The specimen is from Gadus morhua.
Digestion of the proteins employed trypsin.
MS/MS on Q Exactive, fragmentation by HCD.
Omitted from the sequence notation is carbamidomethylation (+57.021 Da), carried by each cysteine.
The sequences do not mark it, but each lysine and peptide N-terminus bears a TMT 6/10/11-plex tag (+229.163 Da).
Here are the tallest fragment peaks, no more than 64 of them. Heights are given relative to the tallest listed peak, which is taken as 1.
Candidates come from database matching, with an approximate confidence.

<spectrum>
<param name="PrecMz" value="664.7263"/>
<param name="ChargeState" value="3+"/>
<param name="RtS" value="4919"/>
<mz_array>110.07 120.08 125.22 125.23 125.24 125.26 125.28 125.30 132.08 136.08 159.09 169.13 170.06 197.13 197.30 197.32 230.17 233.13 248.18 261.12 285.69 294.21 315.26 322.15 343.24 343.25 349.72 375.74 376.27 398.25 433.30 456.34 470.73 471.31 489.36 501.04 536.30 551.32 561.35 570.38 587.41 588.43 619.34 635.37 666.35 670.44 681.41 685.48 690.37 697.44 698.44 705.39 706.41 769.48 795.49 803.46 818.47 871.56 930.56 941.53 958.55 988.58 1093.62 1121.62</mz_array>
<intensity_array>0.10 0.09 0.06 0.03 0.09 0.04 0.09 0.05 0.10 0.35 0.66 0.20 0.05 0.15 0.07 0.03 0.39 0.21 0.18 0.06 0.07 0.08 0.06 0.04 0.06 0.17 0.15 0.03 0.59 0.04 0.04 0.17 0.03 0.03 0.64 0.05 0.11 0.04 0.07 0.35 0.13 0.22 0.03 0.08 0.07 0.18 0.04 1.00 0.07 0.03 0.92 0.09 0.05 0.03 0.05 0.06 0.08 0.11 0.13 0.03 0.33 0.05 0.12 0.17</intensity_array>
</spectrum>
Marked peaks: 376.27: y1; 489.36: y2; 588.43: y3; 685.48: y4; 343.24: y4^2; 871.56: y5; 343.25: b1; 456.34: b2; 570.38: b3; 698.44: b4; 795.49: b5; 958.55: b6; 1121.62: b7; 681.41: b4-NH3; 941.53: b6-NH3; 315.26: a1; 670.44: a4; 930.56: a6; 1093.62: a7; 169.13: int(PV-CO); 197.13: int(PV); 233.13: int(PY-CO); 261.12: int(PY); 136.08: imm(Y); 159.09: imm(W); 230.17: intact tag
Best candidate: LLNQPYYWPVIK, almost certain
Modifications: only the fixed ones
Chemical formula: C93[13C]8H152N18[15N]2O21
Calculated monoisotopic mass: 1991.1650 Da
Error: -4.0 ppm
Bond coverage: 11 of 11
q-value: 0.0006
Observed mass: 1991.157 Da
Order not fixed by the main ion series: none